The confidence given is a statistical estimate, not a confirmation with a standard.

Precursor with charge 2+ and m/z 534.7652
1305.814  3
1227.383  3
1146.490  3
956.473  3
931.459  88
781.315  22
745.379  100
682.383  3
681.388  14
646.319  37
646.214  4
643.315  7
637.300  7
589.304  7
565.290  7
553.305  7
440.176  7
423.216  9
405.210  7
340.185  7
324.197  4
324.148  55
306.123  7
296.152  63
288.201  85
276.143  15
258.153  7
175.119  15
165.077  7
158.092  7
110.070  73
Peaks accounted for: 745.379 -> y7, 931.459 -> y8, 288.201 -> y2, 110.070 -> immonium H, 296.152 -> a2, 324.148 -> b2, 646.319 -> y6, 781.315 -> b7, 175.119 -> y1, 423.216 -> b3, 158.092 -> y1-NH3, 405.210 -> b3-H2O, 589.304 -> y5
Match: HWVGGEDIR
Confidence: confident
PTMs: none | Formula: C47H69N15O14 | Theoretical neutral mass: 1067.5148 Da | Explained intensity: 83% | Bond coverage: 6 of 8 | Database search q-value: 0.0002 | From protein: Alpha-1,4 glucan phosphorylase (LOC101506144, A0A1S2XHJ1) | Protein's organism: Cicer arietinum | Observed mass: 1067.516 Da

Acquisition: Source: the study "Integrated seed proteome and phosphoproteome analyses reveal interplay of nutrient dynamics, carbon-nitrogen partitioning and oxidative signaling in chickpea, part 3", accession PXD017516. The sample is from Cicer arietinum. Phenol extraction with methanolic ammonium acetate precipitation, TFE-based in-solution trypsin digestion, TiO2 phosphopeptide enrichment; LC-MS/MS on TripleTOF 6600. Experimental condition: material: seed; extract: TiO2 phosphopeptide enrichment. Digested with trypsin. Acquisition instrument: TripleTOF 6600.